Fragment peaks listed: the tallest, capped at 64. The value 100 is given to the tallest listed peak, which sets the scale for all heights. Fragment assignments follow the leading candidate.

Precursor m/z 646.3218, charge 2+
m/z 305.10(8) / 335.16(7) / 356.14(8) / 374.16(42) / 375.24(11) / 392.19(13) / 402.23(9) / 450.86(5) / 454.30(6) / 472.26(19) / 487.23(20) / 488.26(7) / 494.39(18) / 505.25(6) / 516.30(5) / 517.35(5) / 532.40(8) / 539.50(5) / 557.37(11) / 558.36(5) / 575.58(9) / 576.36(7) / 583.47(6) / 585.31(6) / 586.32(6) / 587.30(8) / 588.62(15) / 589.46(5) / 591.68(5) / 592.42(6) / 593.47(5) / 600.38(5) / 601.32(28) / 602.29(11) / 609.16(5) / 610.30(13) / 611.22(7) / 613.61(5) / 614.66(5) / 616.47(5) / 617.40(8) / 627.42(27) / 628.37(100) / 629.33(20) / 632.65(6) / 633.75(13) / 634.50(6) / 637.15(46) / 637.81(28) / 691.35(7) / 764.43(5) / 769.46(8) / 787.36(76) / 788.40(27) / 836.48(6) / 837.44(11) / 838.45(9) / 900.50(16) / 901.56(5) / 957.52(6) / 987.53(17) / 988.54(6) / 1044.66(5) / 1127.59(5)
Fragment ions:
- y(3) +STK, 335.16
- y(4) +H, 472.26
- y(5) +E, 601.32
- y(6) +W, 787.36
- y(7) +L, 900.50
- y(7)^2, 450.86
- y(8) +S, 987.53
- y(8)^2, 494.39
- b(2) +(fo)-IY, 305.10
- b(3) +S, 392.19
- b(4) +L, 505.25
- b(5) +W, 691.35
- b(7) +EH, 957.52
- y(4)-H2O, 454.30
- y(6)-H2O, 769.46
- b(3)-H2O, 374.16
- b(4)-H2O, 487.23
- b(9)-H2O, 1127.59
- precursor-H2O^2, 637.15
- b(3)-H2O isotope, 375.24
- y(5) isotope, 602.29
- y(6) isotope, 788.40
- y(7) isotope, 901.56
- y(8) isotope, 988.54
Peptide matches:
1. (fo)-IYSLWEHSTK (probable, 85%)
2. other (outside chance, 15%)
Modified residues: formylation on the N-terminus
Precursor error: +3.6 ppm
Explained intensity: 49%
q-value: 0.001
Organism: Homo sapiens
Neutral mass: 1290.629 Da
Residues whose order the peaks leave open: I1-Y2, S8-K10

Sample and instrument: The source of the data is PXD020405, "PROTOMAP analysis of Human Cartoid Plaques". The origin of the sample is Homo sapiens. Recorded for this sample: material: carotid atherosclerotic plaque tissue; clinical group: carotid atherosclerosis; method: SDS-PAGE in-gel tryptic digest, label-free LC-MS/MS; fraction: gel band 1. The enzyme used for digestion was trypsin. Acquired with CID fragmentation. Fragment tolerance: 0.5 m/z.